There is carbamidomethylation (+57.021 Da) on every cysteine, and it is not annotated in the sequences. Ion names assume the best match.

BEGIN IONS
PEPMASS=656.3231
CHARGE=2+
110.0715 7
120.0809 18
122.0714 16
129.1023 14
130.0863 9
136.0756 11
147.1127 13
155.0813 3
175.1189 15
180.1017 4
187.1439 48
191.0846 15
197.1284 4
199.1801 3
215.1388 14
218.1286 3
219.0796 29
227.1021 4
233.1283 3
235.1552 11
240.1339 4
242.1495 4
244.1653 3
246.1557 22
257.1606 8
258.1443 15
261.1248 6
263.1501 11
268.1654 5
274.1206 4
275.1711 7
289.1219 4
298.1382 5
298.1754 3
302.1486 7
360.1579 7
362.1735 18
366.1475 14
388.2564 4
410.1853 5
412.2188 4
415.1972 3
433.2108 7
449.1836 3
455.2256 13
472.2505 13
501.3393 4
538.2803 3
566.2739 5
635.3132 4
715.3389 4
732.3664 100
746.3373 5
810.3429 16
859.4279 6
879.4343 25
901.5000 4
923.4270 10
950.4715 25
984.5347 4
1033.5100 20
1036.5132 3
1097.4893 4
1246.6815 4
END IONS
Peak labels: 175.12: y1, 246.16: y2, 472.25: y4, 635.31: y5, 732.37: y6, 879.43: y7, 950.47: y8, 215.14: b2, 362.17: b3, 433.21: b4, 455.23: y4-NH3, 715.34: y6-NH3, 1033.51: y9-CH4SO, 197.13: b2-H2O, 298.18: b3-CH4SO, 415.20: b4-H2O, 187.14: a2, 191.08: int(M(ox)A-CO), 219.08: int(M(ox)A), 227.10: int(PE), 261.12: int(IM(ox)), 298.14: int(PEA), 366.15: int(M(ox)AF), 120.08: immonium F, 136.08: immonium Y
Leading candidate: TIM(ox)AFPYPEAR (99%)
PTMs: oxidation on M3
Theoretical neutral mass: 1310.6329 Da
Precursor error: -1.0 ppm
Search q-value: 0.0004
Neutral mass: 1310.632 Da

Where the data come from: The study's record names Spodoptera frugiperda and Trichoplusia ni. Sample conditions: strain: Sf21; material: cells; extract: tryptic peptides, high pH reversed-phase prefractionated; method: MaxQuant Andromeda peak list, HCD FTMS. The protein sample was treated with trypsin for digestion. The software merged each recognised isotope cluster into one peak at charge 1.